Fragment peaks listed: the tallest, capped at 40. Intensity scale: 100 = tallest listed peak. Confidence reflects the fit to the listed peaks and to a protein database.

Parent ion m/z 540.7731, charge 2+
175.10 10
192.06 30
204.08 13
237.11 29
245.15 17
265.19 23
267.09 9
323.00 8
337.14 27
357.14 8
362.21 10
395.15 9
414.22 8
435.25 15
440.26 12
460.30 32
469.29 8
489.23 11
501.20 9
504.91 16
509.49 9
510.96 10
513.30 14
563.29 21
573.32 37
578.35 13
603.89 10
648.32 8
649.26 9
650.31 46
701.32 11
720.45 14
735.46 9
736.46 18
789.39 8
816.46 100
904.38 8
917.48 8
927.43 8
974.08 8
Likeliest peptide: YTDQLNAAGK (0.99)
Modifications: none
Cleavages seen: 7 of 9
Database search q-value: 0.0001
Measured neutral mass: 1079.532 Da
Residues the ladder does not order: G9-K10
Assigned peaks: 816.46 y8, 573.32 y6, 460.30 y5, 237.11 a2, 265.19 b2, 204.08 y2, 701.32 y7, 362.21 b3-H2O, 735.46 b6, 917.48 y9, 789.39 b7-NH3

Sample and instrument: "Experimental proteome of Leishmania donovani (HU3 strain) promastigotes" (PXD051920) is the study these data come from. Organism of origin: Leishmania donovani. Sample conditions: strain: HU3; material: promastigote cells; time: mid-logarithmic growth phase; medium: RPMI with 10% fetal bovine serum and hemin. Digested with trypsin. The peptides were measured on LTQ Orbitrap Velos. The fragment scans are low resolution (about ±0.5 m/z).